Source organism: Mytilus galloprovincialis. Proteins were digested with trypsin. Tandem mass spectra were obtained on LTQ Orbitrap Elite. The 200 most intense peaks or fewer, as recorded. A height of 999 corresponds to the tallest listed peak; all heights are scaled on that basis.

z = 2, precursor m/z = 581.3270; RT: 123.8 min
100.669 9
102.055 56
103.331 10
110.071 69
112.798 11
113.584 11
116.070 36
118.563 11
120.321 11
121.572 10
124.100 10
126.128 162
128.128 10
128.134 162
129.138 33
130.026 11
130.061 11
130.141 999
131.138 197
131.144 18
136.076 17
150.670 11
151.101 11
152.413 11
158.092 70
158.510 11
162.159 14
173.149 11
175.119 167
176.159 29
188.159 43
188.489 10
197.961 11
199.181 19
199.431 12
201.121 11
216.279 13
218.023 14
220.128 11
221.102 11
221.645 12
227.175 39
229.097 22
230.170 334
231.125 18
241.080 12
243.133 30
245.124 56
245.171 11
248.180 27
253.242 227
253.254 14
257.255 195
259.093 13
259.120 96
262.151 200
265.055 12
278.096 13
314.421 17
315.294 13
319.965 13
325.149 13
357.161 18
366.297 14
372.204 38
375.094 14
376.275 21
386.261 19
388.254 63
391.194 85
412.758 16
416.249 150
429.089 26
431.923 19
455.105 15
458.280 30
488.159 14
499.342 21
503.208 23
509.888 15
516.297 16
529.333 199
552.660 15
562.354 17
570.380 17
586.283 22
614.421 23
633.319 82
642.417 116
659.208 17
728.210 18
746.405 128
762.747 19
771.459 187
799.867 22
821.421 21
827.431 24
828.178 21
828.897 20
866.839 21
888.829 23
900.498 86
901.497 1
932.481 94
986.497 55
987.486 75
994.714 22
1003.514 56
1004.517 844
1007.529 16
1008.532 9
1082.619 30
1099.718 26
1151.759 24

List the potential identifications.
(tmt)-WILEESR (firm, 99%)

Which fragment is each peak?
  102.06 Imm-E
  126.13 tag reporter
  128.13 tag reporter
  128.13 tag reporter
  129.14 tag reporter
  130.14 tag reporter
  131.14 tag reporter
  131.14 tag reporter
  158.09 y1-NH3
  175.12 y1
  230.17 cleaved tag
  245.12 y2-NH3
  262.15 y2
  388.25 a1
  391.19 y3
  416.25 b1
  503.21 y4-NH3
  529.33 b2
  614.42 a3
  633.32 y5
  642.42 b3
  746.41 y6
  771.46 b4
  900.50 b5
  901.50 b5 13C

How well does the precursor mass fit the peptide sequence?
Computed m/z 581.3269, giving +0.2 ppm error.

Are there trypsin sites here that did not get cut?
There are none.

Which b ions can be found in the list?
b1, b2, b3, b4 and b5.

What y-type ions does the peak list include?
y1, y2, y3, y5 and y6.